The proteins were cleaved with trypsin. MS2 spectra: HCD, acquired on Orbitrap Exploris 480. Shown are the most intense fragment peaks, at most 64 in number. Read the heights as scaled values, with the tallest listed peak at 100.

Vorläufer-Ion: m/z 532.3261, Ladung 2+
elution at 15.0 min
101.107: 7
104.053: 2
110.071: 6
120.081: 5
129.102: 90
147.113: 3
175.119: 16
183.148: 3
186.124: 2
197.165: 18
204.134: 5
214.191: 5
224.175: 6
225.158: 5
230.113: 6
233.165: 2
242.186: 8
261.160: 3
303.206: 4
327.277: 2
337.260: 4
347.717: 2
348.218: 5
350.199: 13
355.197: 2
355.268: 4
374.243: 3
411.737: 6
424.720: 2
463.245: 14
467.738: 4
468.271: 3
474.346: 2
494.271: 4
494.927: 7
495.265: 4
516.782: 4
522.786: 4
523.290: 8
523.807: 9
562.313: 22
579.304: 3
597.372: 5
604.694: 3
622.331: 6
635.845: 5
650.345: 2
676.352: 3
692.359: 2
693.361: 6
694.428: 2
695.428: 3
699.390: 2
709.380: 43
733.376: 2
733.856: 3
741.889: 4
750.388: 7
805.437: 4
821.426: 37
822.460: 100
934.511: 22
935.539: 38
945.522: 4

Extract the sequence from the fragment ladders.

Precursor m/z 532.3261 at 2+ works out to 1062.638 Da neutral mass.

y series, C-terminal residue first, counted from water plus a proton (19.018):
y1 175.119: +156.101 = R
y(n) 463.245: +288.126 = a stretch of undetermined residues
y(n) 562.313: +99.068 = V
y(n) 709.380: +147.067 = F
y(n) 822.460: +113.080 = L/I
y(n) 935.539: +113.079 = L/I
Between the last y ion and the whole peptide (MH+): 128.11 = K

b ladder, read from the N-terminal end, beginning with a proton (1.007):
b2 242.186: +241.179 = a gap that fits K + L/I (order open)
b3 355.268: +113.082 = L/I

Putting the steps together: KLLFV[288.126]R. This is not a full sequence. L = Leu or Ile.

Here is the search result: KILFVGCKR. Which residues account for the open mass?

288.126: GCK, 288.126 by calculation
Its calculated mass is 1062.637 Da, and the precursor gives 1062.638.

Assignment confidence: near certain, 99%
Peak assignments:
- y1, 175.119
- y4, 463.245
- y5, 562.313
- y6, 709.380
- y6++, 355.197
- y7, 822.460
- y7++, 411.737
- y8, 935.539
- y8++, 468.271
- b2, 242.186
- b3, 355.268
- y6-NH3, 692.359
- y7-NH3, 805.437
- b2-H2O, 224.175
- b2-NH3, 225.158
- b3-H2O, 337.260
- a1, 101.107
- a2, 214.191
- a3, 327.277
- precursor-NH3++, 523.807
- int(LF-CO), 233.165
- int(LF), 261.160
- int(ILF), 374.243
- imm. F, 120.081